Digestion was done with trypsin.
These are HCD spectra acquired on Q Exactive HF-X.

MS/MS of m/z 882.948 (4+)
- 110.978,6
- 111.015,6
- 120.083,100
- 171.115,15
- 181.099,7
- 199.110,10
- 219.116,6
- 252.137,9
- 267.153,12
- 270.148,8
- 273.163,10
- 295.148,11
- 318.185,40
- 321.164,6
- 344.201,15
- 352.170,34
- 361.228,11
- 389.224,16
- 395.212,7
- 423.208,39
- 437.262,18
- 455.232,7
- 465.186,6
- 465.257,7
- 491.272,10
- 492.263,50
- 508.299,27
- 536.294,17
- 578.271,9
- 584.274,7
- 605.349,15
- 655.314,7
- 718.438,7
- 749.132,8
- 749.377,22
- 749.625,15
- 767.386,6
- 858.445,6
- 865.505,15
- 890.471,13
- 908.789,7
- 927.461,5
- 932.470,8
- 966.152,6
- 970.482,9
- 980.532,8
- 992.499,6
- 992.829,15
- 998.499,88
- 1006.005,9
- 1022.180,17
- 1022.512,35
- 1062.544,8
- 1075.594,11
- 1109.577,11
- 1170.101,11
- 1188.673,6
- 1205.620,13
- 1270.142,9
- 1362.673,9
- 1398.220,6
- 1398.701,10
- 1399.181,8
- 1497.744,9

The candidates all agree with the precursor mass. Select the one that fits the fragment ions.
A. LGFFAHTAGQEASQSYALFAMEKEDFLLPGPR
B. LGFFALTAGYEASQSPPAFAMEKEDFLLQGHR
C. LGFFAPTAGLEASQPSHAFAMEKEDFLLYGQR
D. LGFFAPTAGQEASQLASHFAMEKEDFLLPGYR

D: LGFFAPTAGQEASQLASHFAMEKEDFLLPGYR.

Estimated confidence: very high
Labelled peaks: 120.083 is immonium F | 171.115 is b2 | 181.099 is internal PT-H2O | 199.110 is internal PT | 219.116 is internal FA | 252.137 is internal APT-H2O | 267.153 is internal FF-CO | 270.148 is internal APT | 295.148 is internal FF | 318.185 is b3 | 321.164 is y2-NH3 | 352.170 is internal GFF | 395.212 is y3 | 423.208 is internal GFFA | 437.262 is a4 | 455.232 is internal PTAGQ | 465.257 is b4 | 492.263 is y4 | 508.299 is a5 | 536.294 is b5 | 584.274 is internal PTAGQE | 605.349 is y5 | 718.438 is y6 | 749.377 is y12++ | 858.445 is y14++ | 865.505 is y7 | 908.789 is y24+++ | 932.470 is y25+++ | 966.152 is y26+++ | 970.482 is y16++ | 980.532 is y8 | 998.499 is y27+++ | 1006.005 is y17++ | 1022.180 is y28+++ | 1022.512 is y28+++ iso1 | 1062.544 is y18++ | 1109.577 is y9 | 1170.101 is y20++ | 1205.620 is y21++ | 1270.142 is y22++ | 1362.673 is y24++ | 1497.744 is y12